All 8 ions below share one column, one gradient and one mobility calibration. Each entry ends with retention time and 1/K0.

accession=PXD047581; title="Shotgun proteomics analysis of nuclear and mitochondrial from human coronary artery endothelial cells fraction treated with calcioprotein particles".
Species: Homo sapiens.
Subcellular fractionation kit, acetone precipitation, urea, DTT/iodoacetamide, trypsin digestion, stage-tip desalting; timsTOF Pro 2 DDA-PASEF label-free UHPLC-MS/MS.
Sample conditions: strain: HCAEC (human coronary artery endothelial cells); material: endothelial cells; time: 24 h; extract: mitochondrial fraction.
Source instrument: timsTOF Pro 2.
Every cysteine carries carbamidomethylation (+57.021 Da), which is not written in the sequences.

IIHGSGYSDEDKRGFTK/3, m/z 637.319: 8.9 min, 1/K0 0.880
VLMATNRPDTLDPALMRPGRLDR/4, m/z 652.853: 29.2 min, 1/K0 0.903
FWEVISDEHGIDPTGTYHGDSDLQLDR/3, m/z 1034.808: 39.7 min, 1/K0 1.069
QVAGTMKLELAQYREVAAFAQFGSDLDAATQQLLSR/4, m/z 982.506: 51.9 min, 1/K0 1.194
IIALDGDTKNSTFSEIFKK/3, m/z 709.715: 34.7 min, 1/K0 0.973
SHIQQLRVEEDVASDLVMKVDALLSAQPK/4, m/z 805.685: 50.7 min, 1/K0 1.019
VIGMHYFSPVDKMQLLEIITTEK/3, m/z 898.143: 47.7 min, 1/K0 1.024
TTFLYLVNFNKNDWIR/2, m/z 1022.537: 46.9 min, 1/K0 1.255